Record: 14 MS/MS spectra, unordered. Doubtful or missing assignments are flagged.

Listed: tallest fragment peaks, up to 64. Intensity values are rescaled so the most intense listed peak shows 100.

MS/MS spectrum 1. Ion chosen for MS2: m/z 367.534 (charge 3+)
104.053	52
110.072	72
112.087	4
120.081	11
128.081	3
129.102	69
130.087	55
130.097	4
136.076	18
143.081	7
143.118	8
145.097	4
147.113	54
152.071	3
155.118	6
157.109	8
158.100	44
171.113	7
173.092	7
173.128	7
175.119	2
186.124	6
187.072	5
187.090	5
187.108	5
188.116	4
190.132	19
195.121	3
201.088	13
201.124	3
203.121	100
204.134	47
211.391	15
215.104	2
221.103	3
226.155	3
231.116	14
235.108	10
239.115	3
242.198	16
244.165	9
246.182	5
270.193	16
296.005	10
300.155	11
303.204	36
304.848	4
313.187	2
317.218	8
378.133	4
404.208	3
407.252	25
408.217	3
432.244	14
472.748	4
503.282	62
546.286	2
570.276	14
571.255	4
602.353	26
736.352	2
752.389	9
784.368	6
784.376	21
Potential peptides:
1) RIHM(+31.99)VDAVK, 0.90
Bonds covered: 8 of 8 | Source protein: Lysine--tRNA ligase (lysS, P37477)
Ion assignments:
104.053	52	immonium M
110.072	72	immonium H
112.087	4	immonium R-NH3
120.081	11	unknown
128.081	3	unknown
129.102	69	y1-H2O
130.087	55	y1-NH3
130.097	4	unknown
136.076	18	unknown
143.081	7	unknown
143.118	8	unknown
145.097	4	unknown
147.113	54	y1
152.071	3	unknown
155.118	6	unknown
157.109	8	unknown
158.100	44	unknown
171.113	7	unknown
173.092	7	unknown
173.128	7	unknown
175.119	2	unknown
186.124	6	unknown
187.072	5	unknown
187.090	5	unknown
187.108	5	unknown
188.116	4	unknown
190.132	19	unknown
195.121	3	b3-H2O²⁺
201.088	13	unknown
201.124	3	unknown
203.121	100	unknown
204.134	47	unknown
211.391	15	unknown
215.104	2	unknown
221.103	3	unknown
226.155	3	unknown
231.116	14	unknown
235.108	10	unknown
239.115	3	unknown
242.198	16	a2
244.165	9	unknown
246.182	5	y2
270.193	16	b2
296.005	10	unknown
300.155	11	unknown
303.204	36	unknown
304.848	4	unknown
313.187	2	unknown
317.218	8	y3
378.133	4	internal-M(+31.99)VD
404.208	3	unknown
407.252	25	b3
408.217	3	unknown
432.244	14	y4
472.748	4	y8²⁺
503.282	62	unknown
546.286	2	unknown
570.276	14	b4
571.255	4	unknown
602.353	26	unknown
736.352	2	unknown
752.389	9	unknown
784.368	6	unknown
784.376	21	b6

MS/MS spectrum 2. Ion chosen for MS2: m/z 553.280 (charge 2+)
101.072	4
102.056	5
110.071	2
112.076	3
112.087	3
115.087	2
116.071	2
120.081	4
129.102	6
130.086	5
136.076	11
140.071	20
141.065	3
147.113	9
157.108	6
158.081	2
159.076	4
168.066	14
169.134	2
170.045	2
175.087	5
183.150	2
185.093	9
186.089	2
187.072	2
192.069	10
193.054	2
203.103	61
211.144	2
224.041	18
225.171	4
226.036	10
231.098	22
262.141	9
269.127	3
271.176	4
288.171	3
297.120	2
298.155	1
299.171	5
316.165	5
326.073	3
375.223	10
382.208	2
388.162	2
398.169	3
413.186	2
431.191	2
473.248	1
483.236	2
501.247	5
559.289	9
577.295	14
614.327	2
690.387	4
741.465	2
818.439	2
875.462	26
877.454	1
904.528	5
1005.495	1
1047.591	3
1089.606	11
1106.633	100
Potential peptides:
1) TEGGAIW(+15.99)LDK, 0.90
Bonds covered: 7 of 9 | Source protein: Tyrosine--tRNA ligase 1 (tyrS1, P22326)
Ion assignments:
101.072	4	unknown
102.056	5	immonium E
110.071	2	unknown
112.076	3	unknown
112.087	3	unknown
115.087	2	unknown
116.071	2	unknown
120.081	4	unknown
129.102	6	y1-H2O
130.086	5	y1-NH3
136.076	11	unknown
140.071	20	unknown
141.065	3	unknown
147.113	9	y1
157.108	6	unknown
158.081	2	unknown
159.076	4	unknown
168.066	14	unknown
169.134	2	unknown
170.045	2	unknown
175.087	5	unknown
183.150	2	unknown
185.093	9	unknown
186.089	2	internal-GGA
187.072	2	unknown
192.069	10	unknown
193.054	2	unknown
203.103	61	a2
211.144	2	unknown
224.041	18	unknown
225.171	4	unknown
226.036	10	unknown
231.098	22	b2
262.141	9	y2
269.127	3	unknown
271.176	4	unknown
288.171	3	unknown
297.120	2	unknown
298.155	1	unknown
299.171	5	internal-GGAI
316.165	5	unknown
326.073	3	unknown
375.223	10	y3
382.208	2	unknown
388.162	2	unknown
398.169	3	b5-H2O
413.186	2	unknown
431.191	2	internal-W(+15.99)LD
473.248	1	unknown
483.236	2	unknown
501.247	5	unknown
559.289	9	y4-H2O
577.295	14	y4
614.327	2	unknown
690.387	4	y5
741.465	2	unknown
818.439	2	y7
875.462	26	y8
877.454	1	unknown
904.528	5	unknown
1005.495	1	unknown
1047.591	3	unknown
1089.606	11	unknown
1106.633	100	unknown

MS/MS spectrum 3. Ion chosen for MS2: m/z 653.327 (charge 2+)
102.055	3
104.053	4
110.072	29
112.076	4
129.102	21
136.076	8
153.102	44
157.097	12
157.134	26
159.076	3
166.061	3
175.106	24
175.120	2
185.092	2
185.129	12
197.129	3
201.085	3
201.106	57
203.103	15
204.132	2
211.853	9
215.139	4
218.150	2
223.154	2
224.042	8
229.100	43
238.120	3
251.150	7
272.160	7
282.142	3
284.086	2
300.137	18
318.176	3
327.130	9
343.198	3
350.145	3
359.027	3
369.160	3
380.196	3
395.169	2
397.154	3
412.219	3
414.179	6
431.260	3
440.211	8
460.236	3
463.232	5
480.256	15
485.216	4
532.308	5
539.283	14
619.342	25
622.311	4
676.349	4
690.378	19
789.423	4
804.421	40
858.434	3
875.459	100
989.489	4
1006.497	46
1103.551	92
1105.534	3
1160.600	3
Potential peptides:
1) TTPMANASTIE(+14.02)R, 0.90
Bonds covered: 10 of 11 | Source protein: Large ribosomal subunit protein uL13 (rplM, P70974)
Ion assignments:
102.055	3	unknown
104.053	4	immonium M
110.072	29	unknown
112.076	4	unknown
129.102	21	unknown
136.076	8	unknown
153.102	44	unknown
157.097	12	unknown
157.134	26	unknown
159.076	3	internal-AS
166.061	3	unknown
175.106	24	a2
175.120	2	y1
185.092	2	b2-H2O
185.129	12	unknown
197.129	3	internal-TI-H2O
201.085	3	unknown
201.106	57	internal-PM-CO
203.103	15	b2
204.132	2	unknown
211.853	9	unknown
215.139	4	internal-TI
218.150	2	unknown
223.154	2	unknown
224.042	8	unknown
229.100	43	internal-PM
238.120	3	unknown
251.150	7	unknown
272.160	7	a3
282.142	3	b3-H2O
284.086	2	unknown
300.137	18	internal-PMA
318.176	3	y2
327.130	9	unknown
343.198	3	unknown
350.145	3	unknown
359.027	3	unknown
369.160	3	unknown
380.196	3	unknown
395.169	2	unknown
397.154	3	unknown
412.219	3	unknown
414.179	6	internal-PMAN
431.260	3	y3
440.211	8	unknown
460.236	3	unknown
463.232	5	unknown
480.256	15	unknown
485.216	4	internal-PMANA
532.308	5	y4
539.283	14	unknown
619.342	25	y5
622.311	4	unknown
676.349	4	unknown
690.378	19	y6
789.423	4	unknown
804.421	40	y7
858.434	3	y8-NH3
875.459	100	y8
989.489	4	unknown
1006.497	46	y9
1103.551	92	y10
1105.534	3	unknown
1160.600	3	unknown

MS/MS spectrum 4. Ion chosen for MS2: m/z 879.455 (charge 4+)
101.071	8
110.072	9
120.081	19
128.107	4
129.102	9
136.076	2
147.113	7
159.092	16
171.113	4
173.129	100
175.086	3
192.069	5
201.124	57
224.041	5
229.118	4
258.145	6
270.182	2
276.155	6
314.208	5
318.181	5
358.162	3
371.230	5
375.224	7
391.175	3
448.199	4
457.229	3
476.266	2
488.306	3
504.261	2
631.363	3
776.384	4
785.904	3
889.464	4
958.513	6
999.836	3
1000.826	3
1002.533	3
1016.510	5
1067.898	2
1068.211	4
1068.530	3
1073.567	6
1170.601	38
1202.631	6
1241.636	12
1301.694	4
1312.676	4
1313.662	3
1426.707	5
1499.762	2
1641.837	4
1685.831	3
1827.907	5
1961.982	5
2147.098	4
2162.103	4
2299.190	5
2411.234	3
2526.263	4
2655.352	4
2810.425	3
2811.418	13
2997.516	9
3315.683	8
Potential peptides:
1) TVLGFWGVQDLHTVVIEGHNAAPDQAQE(+14.02)IVEK, 0.90
Bonds covered: 19 of 31 | Source protein: FMN-dependent NADH:quinone oxidoreductase 1 (azoR1, O35022)
Ion assignments:
101.071	8	immonium Q
110.072	9	immonium H
120.081	19	immonium F
128.107	4	unknown
129.102	9	y1-H2O
136.076	2	unknown
147.113	7	y1
159.092	16	immonium W
171.113	4	internal-LG
173.129	100	a2
175.086	3	unknown
192.069	5	unknown
201.124	57	b2
224.041	5	unknown
229.118	4	internal-DL
258.145	6	y2-H2O
270.182	2	internal-VLG
276.155	6	y2
314.208	5	b3
318.181	5	internal-LGF
358.162	3	unknown
371.230	5	b4
375.224	7	y3
391.175	3	internal-GFW
448.199	4	internal-GFWG
457.229	3	unknown
476.266	2	unknown
488.306	3	y4
504.261	2	internal-LGFW
631.363	3	y5
776.384	4	unknown
785.904	3	unknown
889.464	4	unknown
958.513	6	y8
999.836	3	y27³⁺
1000.826	3	unknown
1002.533	3	unknown
1016.510	5	unknown
1067.898	2	unknown
1068.211	4	unknown
1068.530	3	unknown
1073.567	6	unknown
1170.601	38	y10
1202.631	6	unknown
1241.636	12	y11
1301.694	4	unknown
1312.676	4	y12
1313.662	3	unknown
1426.707	5	y13
1499.762	2	unknown
1641.837	4	unknown
1685.831	3	unknown
1827.907	5	unknown
1961.982	5	y18
2147.098	4	unknown
2162.103	4	y20
2299.190	5	y21
2411.234	3	unknown
2526.263	4	unknown
2655.352	4	y24
2810.425	3	unknown
2811.418	13	y26
2997.516	9	y27
3315.683	8	unknown

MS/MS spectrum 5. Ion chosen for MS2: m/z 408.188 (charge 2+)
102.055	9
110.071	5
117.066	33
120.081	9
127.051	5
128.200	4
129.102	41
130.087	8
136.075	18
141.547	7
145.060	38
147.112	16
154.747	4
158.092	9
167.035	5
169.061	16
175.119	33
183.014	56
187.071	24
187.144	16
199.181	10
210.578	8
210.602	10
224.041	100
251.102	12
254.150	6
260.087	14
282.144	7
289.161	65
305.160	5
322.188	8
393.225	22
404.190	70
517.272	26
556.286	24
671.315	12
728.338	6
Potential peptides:
1) SGN(+0.98)YAFR, 0.99
Bonds covered: 6 of 6 | Source protein: Large ribosomal subunit protein bL20 (rplT, P55873)
Ion assignments:
102.055	9	unknown
110.071	5	unknown
117.066	33	a2
120.081	9	immonium F
127.051	5	b2-H2O
128.200	4	unknown
129.102	41	unknown
130.087	8	unknown
136.075	18	immonium Y
141.547	7	unknown
145.060	38	b2
147.112	16	unknown
154.747	4	unknown
158.092	9	y1-NH3
167.035	5	unknown
169.061	16	unknown
175.119	33	y1
183.014	56	unknown
187.071	24	unknown
187.144	16	unknown
199.181	10	unknown
210.578	8	unknown
210.602	10	unknown
224.041	100	unknown
251.102	12	unknown
254.150	6	unknown
260.087	14	b3
282.144	7	unknown
289.161	65	unknown
305.160	5	y2-NH3
322.188	8	y2
393.225	22	y3
404.190	70	unknown
517.272	26	unknown
556.286	24	y4
671.315	12	y5
728.338	6	y6

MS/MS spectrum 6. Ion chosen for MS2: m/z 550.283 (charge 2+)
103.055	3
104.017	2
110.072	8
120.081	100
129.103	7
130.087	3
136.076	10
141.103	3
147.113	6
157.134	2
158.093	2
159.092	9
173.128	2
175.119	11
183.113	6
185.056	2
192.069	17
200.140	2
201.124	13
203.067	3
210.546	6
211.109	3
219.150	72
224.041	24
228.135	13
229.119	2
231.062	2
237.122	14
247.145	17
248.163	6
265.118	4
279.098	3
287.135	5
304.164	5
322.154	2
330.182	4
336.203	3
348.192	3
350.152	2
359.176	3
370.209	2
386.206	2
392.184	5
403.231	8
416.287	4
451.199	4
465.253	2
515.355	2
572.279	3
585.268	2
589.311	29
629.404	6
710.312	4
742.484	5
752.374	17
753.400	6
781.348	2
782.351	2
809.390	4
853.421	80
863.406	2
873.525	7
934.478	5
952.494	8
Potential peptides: unidentified

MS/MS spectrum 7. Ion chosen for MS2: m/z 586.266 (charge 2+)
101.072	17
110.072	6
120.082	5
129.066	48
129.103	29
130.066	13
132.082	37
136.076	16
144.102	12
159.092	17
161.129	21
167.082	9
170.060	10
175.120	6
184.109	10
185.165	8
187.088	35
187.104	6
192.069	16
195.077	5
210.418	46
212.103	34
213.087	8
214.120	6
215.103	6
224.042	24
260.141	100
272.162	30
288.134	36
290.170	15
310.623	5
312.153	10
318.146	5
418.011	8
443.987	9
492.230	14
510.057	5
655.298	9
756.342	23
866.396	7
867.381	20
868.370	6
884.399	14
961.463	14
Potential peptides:
1) TWQTYSDE(+14.02)K, 0.70
2) TWQTYSDEK(+14.02), 0.20
The fragments leave the site open.
Source protein: Galactose-1-phosphate uridylyltransferase (galT, P39575)
Ion assignments (first sequence):
101.072	17	immonium Q
110.072	6	unknown
120.082	5	unknown
129.066	48	unknown
129.103	29	y1-H2O
130.066	13	unknown
132.082	37	unknown
136.076	16	immonium Y
144.102	12	unknown
159.092	17	immonium W
161.129	21	unknown
167.082	9	unknown
170.060	10	unknown
175.120	6	unknown
184.109	10	unknown
185.165	8	unknown
187.088	35	unknown
187.104	6	unknown
192.069	16	unknown
195.077	5	unknown
210.418	46	unknown
212.103	34	unknown
213.087	8	unknown
214.120	6	unknown
215.103	6	unknown
224.042	24	unknown
260.141	100	a2
272.162	30	y2-H2O
288.134	36	b2
290.170	15	y2
310.623	5	unknown
312.153	10	unknown
318.146	5	unknown
418.011	8	unknown
443.987	9	unknown
492.230	14	y4
510.057	5	unknown
655.298	9	y5
756.342	23	y6
866.396	7	y7-H2O
867.381	20	unknown
868.370	6	unknown
884.399	14	y7
961.463	14	unknown

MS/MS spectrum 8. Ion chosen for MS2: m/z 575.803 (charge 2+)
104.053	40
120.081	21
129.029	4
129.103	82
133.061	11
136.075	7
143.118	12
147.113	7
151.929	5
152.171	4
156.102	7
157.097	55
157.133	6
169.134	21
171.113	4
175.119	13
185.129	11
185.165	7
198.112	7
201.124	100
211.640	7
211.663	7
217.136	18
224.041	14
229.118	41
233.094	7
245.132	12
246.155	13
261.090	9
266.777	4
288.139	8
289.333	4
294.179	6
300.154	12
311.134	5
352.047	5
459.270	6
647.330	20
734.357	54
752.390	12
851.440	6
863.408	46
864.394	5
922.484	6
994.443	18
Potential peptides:
1) DIAVE(+14.02)SEVFK, 0.35
2) DIAVESE(+14.02)VFK, 0.30
The fragments leave the site open.
Ion assignments (first sequence):
104.053	40	unknown
120.081	21	immonium F
129.029	4	unknown
129.103	82	y1-H2O
133.061	11	unknown
136.075	7	unknown
143.118	12	unknown
147.113	7	y1
151.929	5	unknown
152.171	4	unknown
156.102	7	unknown
157.097	55	unknown
157.133	6	unknown
169.134	21	unknown
171.113	4	unknown
175.119	13	unknown
185.129	11	unknown
185.165	7	unknown
198.112	7	unknown
201.124	100	a2
211.640	7	unknown
211.663	7	unknown
217.136	18	unknown
224.041	14	unknown
229.118	41	b2
233.094	7	unknown
245.132	12	unknown
246.155	13	unknown
261.090	9	unknown
266.777	4	unknown
288.139	8	unknown
289.333	4	unknown
294.179	6	y2
300.154	12	b3
311.134	5	unknown
352.047	5	unknown
459.270	6	unknown
647.330	20	unknown
734.357	54	unknown
752.390	12	y6
851.440	6	y7
863.408	46	unknown
864.394	5	unknown
922.484	6	y8
994.443	18	unknown

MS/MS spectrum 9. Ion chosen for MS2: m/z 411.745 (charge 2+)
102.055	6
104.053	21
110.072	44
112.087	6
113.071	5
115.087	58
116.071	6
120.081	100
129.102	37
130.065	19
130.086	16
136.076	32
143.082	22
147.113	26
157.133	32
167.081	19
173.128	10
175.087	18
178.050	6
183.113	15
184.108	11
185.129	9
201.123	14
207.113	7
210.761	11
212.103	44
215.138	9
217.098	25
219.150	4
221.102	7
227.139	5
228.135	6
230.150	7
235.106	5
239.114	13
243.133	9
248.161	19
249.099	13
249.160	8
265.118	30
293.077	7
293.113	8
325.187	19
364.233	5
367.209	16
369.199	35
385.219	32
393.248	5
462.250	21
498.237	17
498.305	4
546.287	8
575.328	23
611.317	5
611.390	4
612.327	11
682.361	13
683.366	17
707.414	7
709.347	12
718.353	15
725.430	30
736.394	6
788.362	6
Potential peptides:
1) PNLIHTK, 0.99
Bonds covered: 6 of 6 | Source protein: Uncharacterized protein YyaL (yyaL, P37512)
Ion assignments:
102.055	6	unknown
104.053	21	unknown
110.072	44	immonium H
112.087	6	unknown
113.071	5	unknown
115.087	58	unknown
116.071	6	unknown
120.081	100	unknown
129.102	37	y1-H2O
130.065	19	unknown
130.086	16	y1-NH3
136.076	32	unknown
143.082	22	unknown
147.113	26	y1
157.133	32	unknown
167.081	19	unknown
173.128	10	unknown
175.087	18	unknown
178.050	6	unknown
183.113	15	unknown
184.108	11	a2
185.129	9	unknown
201.123	14	unknown
207.113	7	unknown
210.761	11	unknown
212.103	44	b2
215.138	9	unknown
217.098	25	unknown
219.150	4	unknown
221.102	7	unknown
227.139	5	unknown
228.135	6	unknown
230.150	7	y2-H2O
235.106	5	unknown
239.114	13	unknown
243.133	9	unknown
248.161	19	y2
249.099	13	unknown
249.160	8	unknown
265.118	30	unknown
293.077	7	unknown
293.113	8	unknown
325.187	19	b3
364.233	5	internal-LIH
367.209	16	y3-H2O
369.199	35	unknown
385.219	32	y3
393.248	5	unknown
462.250	21	unknown
498.237	17	unknown
498.305	4	y4
546.287	8	unknown
575.328	23	b5
611.317	5	unknown
611.390	4	y5
612.327	11	unknown
682.361	13	unknown
683.366	17	unknown
707.414	7	y6-H2O
709.347	12	unknown
718.353	15	unknown
725.430	30	y6
736.394	6	unknown
788.362	6	unknown

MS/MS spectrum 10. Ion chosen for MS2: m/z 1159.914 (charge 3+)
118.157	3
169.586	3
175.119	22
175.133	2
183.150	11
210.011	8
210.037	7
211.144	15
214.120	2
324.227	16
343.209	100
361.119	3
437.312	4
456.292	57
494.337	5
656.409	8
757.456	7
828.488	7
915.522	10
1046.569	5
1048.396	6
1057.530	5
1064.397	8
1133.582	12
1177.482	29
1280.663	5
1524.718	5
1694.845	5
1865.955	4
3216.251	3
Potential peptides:
1) C[+71.0371]GEM[+15.9949]AGDEIAIPILLGLGLDEFSMSATSILPAR, 0.90
Source protein: Phosphoenolpyruvate-protein phosphotransferase (ptsI, P08838)
Ion assignments:
118.157	3	unknown
169.586	3	unknown
175.119	22	y1
175.133	2	unknown
183.150	11	internal-IP-CO
210.011	8	unknown
210.037	7	unknown
211.144	15	internal-IP
214.120	2	unknown
324.227	16	internal-IPI
343.209	100	y3
361.119	3	b3
437.312	4	internal-IPIL
456.292	57	y4
494.337	5	internal-PILLG
656.409	8	y6
757.456	7	y7
828.488	7	y8
915.522	10	y9
1046.569	5	y10
1048.396	6	unknown
1057.530	5	unknown
1064.397	8	b10
1133.582	12	y11
1177.482	29	b11
1280.663	5	y12
1524.718	5	y14
1694.845	5	y16
1865.955	4	unknown
3216.251	3	unknown

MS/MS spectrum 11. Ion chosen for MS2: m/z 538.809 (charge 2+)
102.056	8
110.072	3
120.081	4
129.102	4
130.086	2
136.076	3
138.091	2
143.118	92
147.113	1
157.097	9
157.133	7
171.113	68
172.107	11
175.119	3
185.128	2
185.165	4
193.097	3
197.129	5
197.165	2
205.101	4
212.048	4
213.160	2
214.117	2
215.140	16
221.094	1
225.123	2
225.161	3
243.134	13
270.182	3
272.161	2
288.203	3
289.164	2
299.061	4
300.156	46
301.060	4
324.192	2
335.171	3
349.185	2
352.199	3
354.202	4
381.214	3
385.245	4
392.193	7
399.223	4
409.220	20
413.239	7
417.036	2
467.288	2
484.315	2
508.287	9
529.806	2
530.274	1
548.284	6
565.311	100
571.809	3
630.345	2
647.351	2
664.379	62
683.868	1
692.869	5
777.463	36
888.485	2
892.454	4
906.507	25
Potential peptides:
1) GLELVGVGYR(+14.02), 0.75
Ion assignments:
102.056	8	immonium E
110.072	3	unknown
120.081	4	unknown
129.102	4	internal-VG-CO
130.086	2	unknown
136.076	3	immonium Y
138.091	2	unknown
143.118	92	a2
147.113	1	unknown
157.097	9	internal-VG
157.133	7	unknown
171.113	68	b2
172.107	11	y1-NH3
175.119	3	unknown
185.128	2	unknown
185.165	4	internal-LV-CO
193.097	3	internal-GY-CO
197.129	5	unknown
197.165	2	unknown
205.101	4	unknown
212.048	4	unknown
213.160	2	internal-LV
214.117	2	internal-GVG
215.140	16	internal-LE-CO
221.094	1	internal-GY
225.123	2	internal-LE-H2O
225.161	3	unknown
243.134	13	internal-LE
270.182	3	internal-LVG
272.161	2	a3
288.203	3	unknown
289.164	2	unknown
299.061	4	unknown
300.156	46	b3
301.060	4	unknown
324.192	2	unknown
335.171	3	y2-NH3
349.185	2	unknown
352.199	3	y2
354.202	4	unknown
381.214	3	unknown
385.245	4	a4
392.193	7	y3-NH3
399.223	4	internal-ELVG
409.220	20	y3
413.239	7	b4
417.036	2	unknown
467.288	2	unknown
484.315	2	unknown
508.287	9	y4
529.806	2	prec-H2O²⁺
530.274	1	unknown
548.284	6	y5-NH3
565.311	100	y5
571.809	3	unknown
630.345	2	unknown
647.351	2	y6-NH3
664.379	62	y6
683.868	1	unknown
692.869	5	unknown
777.463	36	y7
888.485	2	b9
892.454	4	unknown
906.507	25	y8

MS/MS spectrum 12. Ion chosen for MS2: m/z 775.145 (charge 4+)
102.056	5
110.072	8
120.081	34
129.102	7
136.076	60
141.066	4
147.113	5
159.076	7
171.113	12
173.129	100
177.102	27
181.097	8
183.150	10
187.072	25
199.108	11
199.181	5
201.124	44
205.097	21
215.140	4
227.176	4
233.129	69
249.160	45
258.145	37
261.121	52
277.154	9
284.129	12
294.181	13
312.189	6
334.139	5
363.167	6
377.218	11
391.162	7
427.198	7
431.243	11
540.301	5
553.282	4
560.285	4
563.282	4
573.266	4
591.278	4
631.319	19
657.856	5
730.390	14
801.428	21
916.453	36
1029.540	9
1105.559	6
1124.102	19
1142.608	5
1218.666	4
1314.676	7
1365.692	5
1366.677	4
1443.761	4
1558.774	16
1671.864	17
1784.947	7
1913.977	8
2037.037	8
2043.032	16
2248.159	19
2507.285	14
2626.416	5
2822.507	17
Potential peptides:
1) SLGFGEPYPISGTHGLGLGDLLDAVAEHFK, 0.99
Bonds covered: 16 of 29 | Source protein: GTPase Der (der, P50743)
Ion assignments:
102.056	5	immonium E
110.072	8	immonium H
120.081	34	immonium F
129.102	7	y1-H2O
136.076	60	immonium Y
141.066	4	internal-GT-H2O
147.113	5	y1
159.076	7	internal-GT
171.113	12	internal-LG
173.129	100	a2
177.102	27	internal-GF-CO
181.097	8	unknown
183.150	10	unknown
187.072	25	internal-GE
199.108	11	unknown
199.181	5	internal-LL-CO
201.124	44	b2
205.097	21	internal-GF
215.140	4	unknown
227.176	4	internal-LL
233.129	69	unknown
249.160	45	unknown
258.145	37	b3
261.121	52	unknown
277.154	9	y2-NH3
284.129	12	unknown
294.181	13	y2
312.189	6	unknown
334.139	5	internal-FGE
363.167	6	unknown
377.218	11	unknown
391.162	7	internal-GFGE
427.198	7	unknown
431.243	11	y3
540.301	5	unknown
553.282	4	unknown
560.285	4	y4
563.282	4	a6
573.266	4	b6-H2O
591.278	4	b6
631.319	19	y5
657.856	5	unknown
730.390	14	y6
801.428	21	y7
916.453	36	y8
1029.540	9	y9
1105.559	6	unknown
1124.102	19	y22²⁺
1142.608	5	y10
1218.666	4	unknown
1314.676	7	y12
1365.692	5	unknown
1366.677	4	unknown
1443.761	4	unknown
1558.774	16	unknown
1671.864	17	unknown
1784.947	7	unknown
1913.977	8	unknown
2037.037	8	y20
2043.032	16	unknown
2248.159	19	unknown
2507.285	14	y24
2626.416	5	unknown
2822.507	17	unknown

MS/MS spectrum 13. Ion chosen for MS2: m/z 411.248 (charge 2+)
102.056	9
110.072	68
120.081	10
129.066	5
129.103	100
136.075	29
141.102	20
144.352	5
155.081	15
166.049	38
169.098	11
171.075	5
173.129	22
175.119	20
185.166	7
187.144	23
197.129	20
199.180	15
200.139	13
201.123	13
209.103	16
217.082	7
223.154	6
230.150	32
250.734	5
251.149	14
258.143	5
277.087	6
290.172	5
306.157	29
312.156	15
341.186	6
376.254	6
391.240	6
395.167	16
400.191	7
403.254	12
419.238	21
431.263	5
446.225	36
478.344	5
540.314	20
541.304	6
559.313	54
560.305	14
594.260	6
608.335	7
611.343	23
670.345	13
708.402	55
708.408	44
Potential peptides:
1) IPAHIE(+14.02)K, 0.85
Bonds covered: 5 of 6 | Source protein: Uncharacterized protein YceE (yceE, O34384)
Ion assignments:
102.056	9	unknown
110.072	68	immonium H
120.081	10	unknown
129.066	5	unknown
129.103	100	y1-H2O
136.075	29	unknown
141.102	20	unknown
144.352	5	unknown
155.081	15	unknown
166.049	38	unknown
169.098	11	unknown
171.075	5	unknown
173.129	22	unknown
175.119	20	unknown
185.166	7	unknown
187.144	23	unknown
197.129	20	unknown
199.180	15	unknown
200.139	13	unknown
201.123	13	unknown
209.103	16	unknown
217.082	7	unknown
223.154	6	unknown
230.150	32	unknown
250.734	5	unknown
251.149	14	unknown
258.143	5	unknown
277.087	6	unknown
290.172	5	y2
306.157	29	internal-PAH
312.156	15	unknown
341.186	6	unknown
376.254	6	unknown
391.240	6	unknown
395.167	16	unknown
400.191	7	unknown
403.254	12	y3
419.238	21	b4
431.263	5	unknown
446.225	36	unknown
478.344	5	unknown
540.314	20	y4
541.304	6	unknown
559.313	54	unknown
560.305	14	unknown
594.260	6	unknown
608.335	7	unknown
611.343	23	y5
670.345	13	unknown
708.402	55	y6
708.408	44	unknown

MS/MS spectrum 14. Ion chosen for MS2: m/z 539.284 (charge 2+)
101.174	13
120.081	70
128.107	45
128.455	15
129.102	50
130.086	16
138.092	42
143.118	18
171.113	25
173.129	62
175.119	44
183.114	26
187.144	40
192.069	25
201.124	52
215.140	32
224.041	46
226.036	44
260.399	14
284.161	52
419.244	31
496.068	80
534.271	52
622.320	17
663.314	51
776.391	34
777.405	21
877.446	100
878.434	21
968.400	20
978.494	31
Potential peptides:
1) VTTLEN(+0.98)MIR, 0.99
Bonds covered: 6 of 8 | Source protein: Transcription elongation factor GreA (greA, P80240)
Ion assignments:
101.174	13	unknown
120.081	70	unknown
128.107	45	unknown
128.455	15	unknown
129.102	50	unknown
130.086	16	unknown
138.092	42	unknown
143.118	18	unknown
171.113	25	unknown
173.129	62	a2
175.119	44	y1
183.114	26	b2-H2O
187.144	40	internal-TL-CO
192.069	25	unknown
201.124	52	b2
215.140	32	internal-TL
224.041	46	unknown
226.036	44	unknown
260.399	14	unknown
284.161	52	b3-H2O
419.244	31	y3
496.068	80	unknown
534.271	52	y4
622.320	17	unknown
663.314	51	y5
776.391	34	unknown
777.405	21	unknown
877.446	100	y7
878.434	21	unknown
968.400	20	unknown
978.494	31	y8

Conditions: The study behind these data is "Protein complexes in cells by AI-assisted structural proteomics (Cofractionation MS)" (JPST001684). In terms of species, the sample is from Bacillus subtilis subsp. subtilis str. 168. Proteolysis was carried out with trypsin. The mass spectrometer used for acquisition was Q Exactive.